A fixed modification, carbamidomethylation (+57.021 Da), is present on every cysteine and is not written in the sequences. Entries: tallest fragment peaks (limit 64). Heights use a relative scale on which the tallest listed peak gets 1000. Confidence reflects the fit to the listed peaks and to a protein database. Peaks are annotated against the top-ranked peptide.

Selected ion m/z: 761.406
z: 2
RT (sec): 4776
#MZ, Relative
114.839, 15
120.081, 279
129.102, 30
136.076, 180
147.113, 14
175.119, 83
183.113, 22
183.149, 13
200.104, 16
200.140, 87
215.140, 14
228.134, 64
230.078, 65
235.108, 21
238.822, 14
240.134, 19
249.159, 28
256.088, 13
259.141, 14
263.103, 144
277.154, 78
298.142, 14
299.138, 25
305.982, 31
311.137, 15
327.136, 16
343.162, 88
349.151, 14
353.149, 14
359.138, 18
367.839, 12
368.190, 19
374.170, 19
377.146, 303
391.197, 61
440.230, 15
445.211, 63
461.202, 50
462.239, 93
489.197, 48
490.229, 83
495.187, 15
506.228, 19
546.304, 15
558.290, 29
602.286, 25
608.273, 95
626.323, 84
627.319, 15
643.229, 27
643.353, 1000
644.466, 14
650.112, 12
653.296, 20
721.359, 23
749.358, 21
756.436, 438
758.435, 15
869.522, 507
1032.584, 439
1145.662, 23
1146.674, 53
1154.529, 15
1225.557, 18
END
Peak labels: y1 +R = 175.119, y5 = 546.304, y6 +P = 643.353, y7 +L = 756.436, y8 +L = 869.522, y9 +Y = 1032.584, y10 +L = 1145.662, b2 +FD = 263.103, b3 +N = 377.146, b4 +L = 490.229, b5 +Y = 653.296, y2-NH3 = 259.141, y6-NH3 = 626.323, b3-H2O = 359.138, b6-NH3 = 749.358, a2 = 235.108, a3 = 349.151, int. AQ = 200.104, int. NL-CO = 200.140, int. NL = 228.134, int. DN = 230.078, int. PAA = 240.134, int. LY-CO = 249.159, int. LY = 277.154, int. DNL = 343.162, int. NLY = 391.197, int. DNLY = 506.228, Imm-F = 120.081, Imm-Y = 136.076
Possible peptides:
1. FDNLYLLPAAQTR	0.99
Share of listed intensity explained: 82%; Backbone bonds with an ion: 8 of 12; From protein: Septum site-determining protein MinD (minD, Q18B12); Measured neutral mass: 1520.797 Da; Order not shown by the fragments: F1-D2, A9-T12

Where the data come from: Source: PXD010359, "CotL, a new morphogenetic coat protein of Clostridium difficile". The sample material stems from Clostridioides difficile 630. Conditions of this sample: strain: 630; material: spores; extract: total spore proteins, urea 8 M. Digestion was done with trypsin. These are HCD spectra acquired on Q Exactive HF.